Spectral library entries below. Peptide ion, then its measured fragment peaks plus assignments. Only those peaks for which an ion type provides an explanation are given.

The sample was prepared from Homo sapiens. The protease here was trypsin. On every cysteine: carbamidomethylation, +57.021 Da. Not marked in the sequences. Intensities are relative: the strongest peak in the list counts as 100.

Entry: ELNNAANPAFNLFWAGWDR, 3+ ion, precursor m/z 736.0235
375.203 6 internal-FNL
454.194 6 b4-NH3
469.216 7 y7^2
524.251 20 b5-H2O
533.245 71 y4
542.251 17 b5
543.289 12 internal-PAFNL
595.280 9 b6-H2O
596.267 15 b6-NH3
604.282 76 y5
709.320 6 b7-H2O
710.315 7 b7-NH3
727.334 23 b7
731.845 9 y12-NH3^2
790.364 100 y6
878.400 8 b9-NH3
895.425 23 b9
937.440 82 y7
1139.509 9 b11-NH3
1140.520 9 b11-NH3 13C
1156.535 21 b11
1164.549 10 y9
1269.624 6 b12
1311.626 6 y10
1312.630 9 y10 13C
Estimated probability: 0.99